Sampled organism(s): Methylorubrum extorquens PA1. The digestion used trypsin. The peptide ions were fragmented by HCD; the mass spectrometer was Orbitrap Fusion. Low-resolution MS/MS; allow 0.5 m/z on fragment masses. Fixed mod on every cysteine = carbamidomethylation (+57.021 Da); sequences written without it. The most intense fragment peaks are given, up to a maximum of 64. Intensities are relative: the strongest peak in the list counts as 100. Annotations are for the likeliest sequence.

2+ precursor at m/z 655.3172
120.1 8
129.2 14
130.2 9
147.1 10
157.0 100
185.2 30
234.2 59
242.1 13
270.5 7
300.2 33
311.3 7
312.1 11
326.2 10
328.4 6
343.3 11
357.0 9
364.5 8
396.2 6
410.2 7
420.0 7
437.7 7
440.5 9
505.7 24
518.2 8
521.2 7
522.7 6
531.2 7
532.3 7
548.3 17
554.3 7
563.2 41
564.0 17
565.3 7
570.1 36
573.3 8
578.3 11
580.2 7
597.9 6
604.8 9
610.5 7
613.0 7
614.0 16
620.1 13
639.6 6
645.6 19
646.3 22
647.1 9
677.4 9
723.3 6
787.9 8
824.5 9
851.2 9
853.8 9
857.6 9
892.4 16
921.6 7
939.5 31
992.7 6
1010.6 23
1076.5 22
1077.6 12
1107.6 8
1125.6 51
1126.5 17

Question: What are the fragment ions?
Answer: 147.1 y1, 234.2 y2, 548.3 y5, 677.4 y6, 824.5 y7, 939.5 y8, 1010.6 y9, 505.7 y9²⁺, 1125.6 y10, 563.2 y10²⁺, 620.1 y11²⁺, 185.2 b2, 300.2 b3, 1076.5 b10, 129.2 y1-H2O, 921.6 y8-H2O, 992.7 y9-H2O, 1107.6 y10-H2O, 554.3 y10-H2O²⁺, 157.0 a2, 343.3 a4, 646.3 prec-H2O²⁺, 120.1 F immonium, 1077.6 b10+i, 1126.5 y10+i

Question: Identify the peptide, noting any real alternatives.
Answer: AIDADFEKADSK (0.99)

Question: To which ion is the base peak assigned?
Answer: The signal at m/z 157.0 corresponds to a2, namely the first 2 residues (AI), charge 1+, minus CO.

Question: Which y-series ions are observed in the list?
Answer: y1, y2, y5, y6, y7, y8, y9, y10 and y11.

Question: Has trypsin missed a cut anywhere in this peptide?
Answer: Cleavage was missed after K8, for a total of 1.

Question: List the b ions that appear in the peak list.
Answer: b2, b3 and b10.